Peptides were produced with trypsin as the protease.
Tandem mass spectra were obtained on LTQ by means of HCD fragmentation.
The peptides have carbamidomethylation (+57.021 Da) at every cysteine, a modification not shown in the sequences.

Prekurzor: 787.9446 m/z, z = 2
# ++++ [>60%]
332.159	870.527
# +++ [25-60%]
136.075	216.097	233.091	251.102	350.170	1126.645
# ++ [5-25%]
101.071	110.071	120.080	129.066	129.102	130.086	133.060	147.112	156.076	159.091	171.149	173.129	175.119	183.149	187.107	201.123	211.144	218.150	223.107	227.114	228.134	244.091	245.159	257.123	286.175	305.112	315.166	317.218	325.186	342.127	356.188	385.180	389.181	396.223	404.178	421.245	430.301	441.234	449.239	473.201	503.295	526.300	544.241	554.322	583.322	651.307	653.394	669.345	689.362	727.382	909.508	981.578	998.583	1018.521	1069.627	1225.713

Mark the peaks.
147.112 -> y1; 218.150 -> y2; 317.218 -> y3; 430.301 -> y4; 870.527 -> y8; 998.583 -> y9; 1069.627 -> y10; 1126.645 -> y11; 1225.713 -> y12; 251.102 -> b2; 350.170 -> b3; 449.239 -> b4; 129.102 -> y1-H2O; 130.086 -> y1-NH3; 201.123 -> y2-NH3; 233.091 -> b2-H2O; 332.159 -> b3-H2O; 223.107 -> a2; 421.245 -> a4; 129.066 -> int. GA; 187.107 -> int. SV; 228.134 -> int. VGA; 257.123 -> int. GAQ; 286.175 -> int. SVV; 441.234 -> int. PTIE; 554.322 -> int. PTIEI; 101.071 -> imm(Q); 136.075 -> imm(Y)

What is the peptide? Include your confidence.
YSVVGAQPTIEIVAK
Conf.: 0.99

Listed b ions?
b2, b3 and b4.

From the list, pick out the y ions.
y1, y2, y3, y4, y8, y9, y10, y11 and y12.